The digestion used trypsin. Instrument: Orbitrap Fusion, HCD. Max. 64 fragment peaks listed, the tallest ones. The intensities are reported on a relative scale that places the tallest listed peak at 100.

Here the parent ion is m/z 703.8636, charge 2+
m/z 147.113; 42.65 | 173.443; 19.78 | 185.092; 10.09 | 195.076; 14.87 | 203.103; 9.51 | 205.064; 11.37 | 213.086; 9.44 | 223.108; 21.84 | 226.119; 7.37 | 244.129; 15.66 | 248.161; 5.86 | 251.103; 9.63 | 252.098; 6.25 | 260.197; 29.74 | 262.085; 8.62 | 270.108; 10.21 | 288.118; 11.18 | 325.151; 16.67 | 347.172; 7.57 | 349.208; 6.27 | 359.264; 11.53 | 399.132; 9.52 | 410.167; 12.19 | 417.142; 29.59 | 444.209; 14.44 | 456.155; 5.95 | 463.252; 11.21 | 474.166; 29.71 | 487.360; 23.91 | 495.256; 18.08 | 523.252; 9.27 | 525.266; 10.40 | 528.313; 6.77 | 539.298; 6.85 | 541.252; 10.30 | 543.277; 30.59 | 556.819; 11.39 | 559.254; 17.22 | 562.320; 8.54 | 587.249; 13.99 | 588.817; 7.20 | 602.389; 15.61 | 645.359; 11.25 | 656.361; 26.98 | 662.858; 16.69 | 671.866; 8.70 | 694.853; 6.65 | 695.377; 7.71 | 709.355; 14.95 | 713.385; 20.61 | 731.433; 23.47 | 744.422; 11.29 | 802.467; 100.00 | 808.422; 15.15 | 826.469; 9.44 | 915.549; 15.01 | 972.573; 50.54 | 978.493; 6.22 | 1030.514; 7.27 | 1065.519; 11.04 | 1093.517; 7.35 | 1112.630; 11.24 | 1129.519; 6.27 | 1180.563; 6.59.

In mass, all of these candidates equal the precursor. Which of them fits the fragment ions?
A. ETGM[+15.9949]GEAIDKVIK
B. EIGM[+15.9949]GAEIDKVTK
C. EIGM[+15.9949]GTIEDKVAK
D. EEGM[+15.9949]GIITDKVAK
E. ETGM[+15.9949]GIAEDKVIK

E: ETGM[+15.9949]GIAEDKVIK.

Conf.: confident, 99%
Annotated peaks: 147.113 -> y1 | 203.103 -> a2 | 205.064 -> int(GM[+15.9949]) | 213.086 -> b2-H2O | 244.129 -> int(DK) | 260.197 -> y2 | 262.085 -> int(GM[+15.9949]G) | 270.108 -> b3-H2O | 288.118 -> b3 | 359.264 -> y3 | 417.142 -> b4-H2O | 444.209 -> int(AEDK) | 474.166 -> b5-H2O | 487.360 -> y4 | 556.819 -> y11-CH4SO++ | 587.249 -> b6-H2O | 588.817 -> y11++ | 602.389 -> y5 | 671.866 -> p-CH4SO++ | 694.853 -> p-H2O++ | 731.433 -> y6 | 802.467 -> y7 | 915.549 -> y8 | 972.573 -> y9 | 1112.630 -> y11-CH4SO | 1129.519 -> b11-H2O
Another precursor seems to contribute: YSDSM[+15.9949]VM[+15.9949]VNTTK (2+, m/z 704.31): 248.161 -> y2 | 251.103 -> b2 | 349.208 -> y3 | 463.252 -> y4 | 562.320 -> y5 | 709.355 -> y6 | 808.422 -> y7